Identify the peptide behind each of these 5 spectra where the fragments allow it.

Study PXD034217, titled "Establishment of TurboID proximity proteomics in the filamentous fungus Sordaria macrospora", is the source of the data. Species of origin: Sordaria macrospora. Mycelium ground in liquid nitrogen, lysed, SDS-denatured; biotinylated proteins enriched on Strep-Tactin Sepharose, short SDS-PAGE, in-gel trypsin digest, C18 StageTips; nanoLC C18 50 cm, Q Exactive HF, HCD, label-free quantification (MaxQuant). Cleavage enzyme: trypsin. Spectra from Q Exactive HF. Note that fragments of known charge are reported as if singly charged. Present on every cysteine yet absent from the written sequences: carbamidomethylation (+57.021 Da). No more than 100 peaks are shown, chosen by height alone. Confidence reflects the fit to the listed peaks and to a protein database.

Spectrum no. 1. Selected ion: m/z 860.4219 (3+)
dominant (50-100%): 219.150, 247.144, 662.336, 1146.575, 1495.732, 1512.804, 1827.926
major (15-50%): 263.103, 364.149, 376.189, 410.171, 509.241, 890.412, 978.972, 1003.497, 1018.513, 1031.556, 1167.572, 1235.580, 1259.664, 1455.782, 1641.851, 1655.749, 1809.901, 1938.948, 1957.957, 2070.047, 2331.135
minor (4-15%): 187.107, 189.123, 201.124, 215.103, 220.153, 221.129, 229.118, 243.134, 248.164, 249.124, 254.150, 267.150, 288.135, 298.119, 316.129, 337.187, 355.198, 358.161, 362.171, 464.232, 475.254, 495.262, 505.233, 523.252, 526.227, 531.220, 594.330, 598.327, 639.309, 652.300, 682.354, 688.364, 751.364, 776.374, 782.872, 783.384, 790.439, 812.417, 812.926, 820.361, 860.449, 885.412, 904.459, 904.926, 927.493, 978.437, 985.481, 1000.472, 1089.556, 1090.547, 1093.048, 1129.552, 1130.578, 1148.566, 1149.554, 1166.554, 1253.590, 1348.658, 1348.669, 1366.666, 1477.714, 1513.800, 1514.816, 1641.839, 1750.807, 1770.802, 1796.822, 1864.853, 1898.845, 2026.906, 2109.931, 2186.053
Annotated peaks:
* 248.164 = y2
* 464.232 = y4
* 662.336 = y6
* 790.439 = y7
* 904.459 = y8
* 1018.513 = y9
* 1089.556 = y10
* 1146.575 = y11
* 1259.664 = y12
* 1455.782 = y14
* 1512.804 = y15
* 1641.839 = y16
* 1827.926 = y17
* 978.972 = y18^2+
* 2070.047 = y19
* 1093.048 = y20^2+
* 247.144 = b2
* 509.241 = b4
* 751.364 = b6
* 2331.135 = b21
* 1129.552 = y11-17
* 812.417 = y16-18^2+
* 1809.901 = y17-18
* 1938.948 = y18-18
* 219.150 = a2
* 201.124 = internal DI-28
* 229.118 = internal DI
* 243.134 = internal IE
* 254.150 = internal GPV
* 263.103 = internal FD
* 288.135 = internal EW-28
* 298.119 = internal EW-18
* 316.129 = internal EW
* 358.161 = internal DIE
* 376.189 = internal FDI
* 410.171 = internal FFD
* 505.233 = internal FDIE
* 523.252 = internal FFDI
* 220.153 = a2 isotope
* 812.926 = y16-18^2+ isotope
* 1513.800 = y15 isotope
What it could be:
* VFFDIEWEGPVLGANNKPTSETK isolated at M+1 (0.90)
Calculated mass: 2577.2751 Da | Species: Sordaria macrospora | Order not fixed by the main ion series: V1-F2, P10-V11, P18-T19, S20-E21, T22-K23

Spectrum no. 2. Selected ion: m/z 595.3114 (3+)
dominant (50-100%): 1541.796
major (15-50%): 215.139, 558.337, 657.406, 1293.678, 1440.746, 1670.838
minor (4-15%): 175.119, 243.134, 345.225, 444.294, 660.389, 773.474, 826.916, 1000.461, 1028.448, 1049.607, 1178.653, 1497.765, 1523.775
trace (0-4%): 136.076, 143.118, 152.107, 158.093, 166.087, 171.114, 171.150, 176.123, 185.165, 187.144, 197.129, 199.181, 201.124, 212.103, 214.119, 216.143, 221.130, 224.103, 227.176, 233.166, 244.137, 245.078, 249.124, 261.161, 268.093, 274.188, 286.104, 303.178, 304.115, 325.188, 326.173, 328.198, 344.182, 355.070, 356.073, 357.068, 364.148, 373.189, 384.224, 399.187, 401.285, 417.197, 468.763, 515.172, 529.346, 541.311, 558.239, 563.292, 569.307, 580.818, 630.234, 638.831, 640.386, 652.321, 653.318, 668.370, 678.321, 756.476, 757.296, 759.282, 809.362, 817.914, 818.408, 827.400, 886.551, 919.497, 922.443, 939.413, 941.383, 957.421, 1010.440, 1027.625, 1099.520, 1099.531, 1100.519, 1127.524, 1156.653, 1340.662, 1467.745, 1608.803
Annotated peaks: nothing assigned
What it could be: no confident match

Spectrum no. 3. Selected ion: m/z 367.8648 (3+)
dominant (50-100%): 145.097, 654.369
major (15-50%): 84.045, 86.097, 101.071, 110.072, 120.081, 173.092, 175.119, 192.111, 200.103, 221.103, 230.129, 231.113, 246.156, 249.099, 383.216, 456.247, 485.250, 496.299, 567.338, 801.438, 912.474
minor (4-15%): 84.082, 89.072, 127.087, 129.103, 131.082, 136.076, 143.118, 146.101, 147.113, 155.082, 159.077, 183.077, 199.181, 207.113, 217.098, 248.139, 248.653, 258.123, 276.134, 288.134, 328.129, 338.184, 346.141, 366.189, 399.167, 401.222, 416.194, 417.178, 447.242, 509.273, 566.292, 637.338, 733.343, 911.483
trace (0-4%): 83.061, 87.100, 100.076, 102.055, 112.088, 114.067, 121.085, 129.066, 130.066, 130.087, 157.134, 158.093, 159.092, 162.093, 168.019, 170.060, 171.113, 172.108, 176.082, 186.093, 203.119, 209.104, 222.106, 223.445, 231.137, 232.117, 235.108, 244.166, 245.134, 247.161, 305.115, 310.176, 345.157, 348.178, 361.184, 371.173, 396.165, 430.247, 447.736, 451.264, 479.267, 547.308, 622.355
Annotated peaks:
* 175.119 = y1
* 246.156 = y2
* 383.216 = y3
* 192.111 = y3^2+
* 496.299 = y4
* 248.653 = y4^2+
* 567.338 = y5
* 654.369 = y6
* 801.438 = y7
* 401.222 = y7^2+
* 173.092 = b2
* 158.093 = y1-17
* 366.189 = y3-17
* 637.338 = y6-17
* 911.483 = y8-18
* 912.474 = y8-17
* 456.247 = y8-18^2+
* 155.082 = b2-18
* 145.097 = a2
* 131.082 = internal SA-28
* 159.077 = internal SA
* 172.108 = internal AQ-28
* 200.103 = internal AQ
* 207.113 = internal FS-28
* 209.104 = internal HA
* 217.098 = internal FS-18
* 235.108 = internal FS
* 248.139 = internal QF-28
* 276.134 = internal QF
* 84.045 = imm Q-17
* 86.097 = imm L/I
* 101.071 = imm Q
* 110.072 = imm H
* 112.088 = imm R-17
* 120.081 = imm F
* 87.100 = imm L/I isotope
* 121.085 = imm F isotope
* 146.101 = a2 isotope
* 247.161 = y2 isotope
What it could be:
* TAQFSALHAR (0.99)
Calculated mass: 1100.5727 Da | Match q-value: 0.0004 | Species: Sordaria macrospora | Order not fixed by the main ion series: T1-A2

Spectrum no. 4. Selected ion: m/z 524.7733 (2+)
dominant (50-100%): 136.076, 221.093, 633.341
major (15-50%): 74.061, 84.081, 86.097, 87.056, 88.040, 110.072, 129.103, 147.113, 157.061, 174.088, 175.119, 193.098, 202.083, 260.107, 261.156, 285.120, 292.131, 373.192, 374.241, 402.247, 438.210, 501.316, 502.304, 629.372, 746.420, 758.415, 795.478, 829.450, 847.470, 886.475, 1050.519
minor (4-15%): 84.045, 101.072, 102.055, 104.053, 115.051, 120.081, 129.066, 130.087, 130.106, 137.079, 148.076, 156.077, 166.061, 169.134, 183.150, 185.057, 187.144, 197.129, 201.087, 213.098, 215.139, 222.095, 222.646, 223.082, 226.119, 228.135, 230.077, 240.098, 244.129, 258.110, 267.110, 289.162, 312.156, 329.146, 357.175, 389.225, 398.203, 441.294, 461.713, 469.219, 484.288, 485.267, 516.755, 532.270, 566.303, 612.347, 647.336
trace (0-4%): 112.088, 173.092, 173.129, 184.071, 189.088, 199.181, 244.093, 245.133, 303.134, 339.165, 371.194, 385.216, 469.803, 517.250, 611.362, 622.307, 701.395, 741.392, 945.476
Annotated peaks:
* 147.113 = y1
* 261.156 = y2
* 374.241 = y3
* 502.304 = y4
* 633.341 = y5
* 746.420 = y6
* 847.470 = y7
* 202.083 = b2
* 303.134 = b3
* 129.103 = y1-18
* 130.087 = y1-17
* 244.129 = y2-17
* 484.288 = y4-18
* 184.071 = b2-18
* 185.057 = b2-17
* 285.120 = b3-18
* 398.203 = b4-18
* 87.056 = a1
* 174.088 = a2
* 373.192 = internal IMQ
* 74.061 = imm T
* 84.045 = imm Q-17
* 84.081 = imm K-17
* 86.097 = imm L/I
* 101.072 = imm Q
* 104.053 = imm M
* 130.106 = y1-18 isotope
* 245.133 = y2-17 isotope
What it could be:
* NSTIMQLNK (0.90)
Calculated mass: 1047.5383 Da | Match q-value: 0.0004 | Species: Sordaria macrospora | Order not fixed by the main ion series: N1-S2

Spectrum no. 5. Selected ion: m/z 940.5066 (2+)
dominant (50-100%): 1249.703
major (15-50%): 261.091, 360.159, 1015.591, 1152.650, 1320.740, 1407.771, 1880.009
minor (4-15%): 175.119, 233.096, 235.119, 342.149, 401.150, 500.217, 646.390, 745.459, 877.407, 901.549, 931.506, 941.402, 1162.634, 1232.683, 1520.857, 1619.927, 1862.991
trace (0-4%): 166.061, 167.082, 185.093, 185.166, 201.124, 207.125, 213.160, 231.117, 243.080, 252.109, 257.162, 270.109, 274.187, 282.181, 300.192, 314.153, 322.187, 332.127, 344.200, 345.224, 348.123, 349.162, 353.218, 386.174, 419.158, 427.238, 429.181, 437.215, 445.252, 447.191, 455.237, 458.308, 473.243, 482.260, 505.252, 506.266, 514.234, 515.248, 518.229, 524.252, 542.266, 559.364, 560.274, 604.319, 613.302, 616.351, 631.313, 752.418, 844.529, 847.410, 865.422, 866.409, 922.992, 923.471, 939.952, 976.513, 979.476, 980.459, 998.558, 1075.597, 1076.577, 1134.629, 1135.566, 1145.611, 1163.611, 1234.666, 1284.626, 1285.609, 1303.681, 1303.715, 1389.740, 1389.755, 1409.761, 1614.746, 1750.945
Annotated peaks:
* 175.119 = y1
* 274.187 = y2
* 345.224 = y3
* 458.308 = y4
* 559.364 = y5
* 646.390 = y6
* 745.459 = y7
* 844.529 = y8
* 901.549 = y9
* 1015.591 = y10
* 1152.650 = y11
* 1249.703 = y12
* 1320.740 = y13
* 1407.771 = y14
* 1520.857 = y15
* 1619.927 = y16
* 261.091 = b2
* 360.159 = b3
* 473.243 = b4
* 560.274 = b5
* 631.313 = b6
* 865.422 = b8
* 979.476 = b9
* 1135.566 = b11
* 257.162 = y2-17
* 998.558 = y10-17
* 1134.629 = y11-18
* 1232.683 = y12-17
* 616.351 = y12-18^2+
* 1303.715 = y13-17
* 1389.755 = y14-18
* 752.418 = y15-17^2+
* 243.080 = b2-18
* 342.149 = b3-18
* 455.237 = b4-18
* 542.266 = b5-18
* 613.302 = b6-18
* 847.410 = b8-18
* 233.096 = a2
* 931.506 = precursor-18^2+
* 1880.009 = precursor
* 185.166 = internal VI-28
* 201.124 = internal IS
* 207.125 = internal PH-28
* 213.160 = internal VI
* 231.117 = internal MV
* 235.119 = internal PH
* 252.109 = internal HN
* 282.181 = internal VIS-18
* 300.192 = internal VIS
* 344.200 = internal MVI
* 349.162 = internal PHN
* 505.252 = internal PHNGV
* 604.319 = internal PHNGVV
What it could be:
* EMVISAPHNGVVSTLAVR (0.99)
Calculated mass: 1878.9986 Da | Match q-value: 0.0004 | Species: Sordaria macrospora | Order not fixed by the main ion series: E1-M2